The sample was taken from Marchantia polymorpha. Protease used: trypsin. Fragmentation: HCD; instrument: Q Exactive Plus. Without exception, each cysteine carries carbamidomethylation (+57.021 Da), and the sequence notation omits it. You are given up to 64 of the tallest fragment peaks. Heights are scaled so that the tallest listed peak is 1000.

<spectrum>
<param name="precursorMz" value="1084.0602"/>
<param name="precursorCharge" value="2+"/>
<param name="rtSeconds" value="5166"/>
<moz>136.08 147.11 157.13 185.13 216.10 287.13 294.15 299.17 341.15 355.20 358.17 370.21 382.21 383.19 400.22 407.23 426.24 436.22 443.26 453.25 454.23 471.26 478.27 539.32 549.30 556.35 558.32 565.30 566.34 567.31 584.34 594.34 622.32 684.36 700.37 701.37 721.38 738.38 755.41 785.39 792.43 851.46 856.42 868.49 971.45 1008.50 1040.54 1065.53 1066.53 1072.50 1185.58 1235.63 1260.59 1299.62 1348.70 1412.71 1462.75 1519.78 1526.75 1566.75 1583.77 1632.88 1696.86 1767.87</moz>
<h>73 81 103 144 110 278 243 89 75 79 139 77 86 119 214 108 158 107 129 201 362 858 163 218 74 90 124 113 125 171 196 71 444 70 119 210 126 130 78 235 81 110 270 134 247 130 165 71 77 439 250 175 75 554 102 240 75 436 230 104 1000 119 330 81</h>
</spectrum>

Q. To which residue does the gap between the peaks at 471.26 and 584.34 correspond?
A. The spacing comes out at 113.08. That corresponds to leucine or isoleucine (L/I), residue mass 113.08.

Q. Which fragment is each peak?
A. 136.08 imm. Y; 147.11 y1; 157.13 a2; 185.13 b2; 216.10 int TN; 287.13 int TNA; 294.15 y2; 299.17 int NAI; 382.21 b4-18; 383.19 b4-17; 400.22 b4; 407.23 y3; 443.26 a5; 453.25 b5-18; 454.23 b5-17; 471.26 b5; 478.27 y4; 556.35 a6; 558.32 y6-64; 565.30 y5; 566.34 b6-18; 567.31 b6-17; 584.34 b6; 622.32 y6; 738.38 b8-17; 755.41 b8; 785.39 y7; 792.43 y8-64; 851.46 b9-17; 856.42 y8; 868.49 b9; 971.45 y9; 1008.50 y10-64; 1072.50 y10; 1185.58 y11; 1235.63 y12-64; 1299.62 y12; 1348.70 y13-64; 1412.71 y13; 1462.75 y14-64; 1519.78 y15-64; 1526.75 y14; 1566.75 y15-17; 1583.77 y15; 1696.86 y16

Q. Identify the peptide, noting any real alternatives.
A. ALTNAIGNLNLTDAYGSALM(ox)K (confidence 99%)

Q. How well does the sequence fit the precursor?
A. The error is +3.1 ppm, given a calculated m/z of 1084.0568.

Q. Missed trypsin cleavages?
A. No, none.

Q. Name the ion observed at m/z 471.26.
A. The peak at m/z 471.26 belongs to b5, i.e. the first 5 residues (ALTNA), charge 1+.

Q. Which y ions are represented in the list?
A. y1, y2, y3, y4, y5, y6, y7, y8, y9, y10, y11, y12, y13, y14, y15 and y16.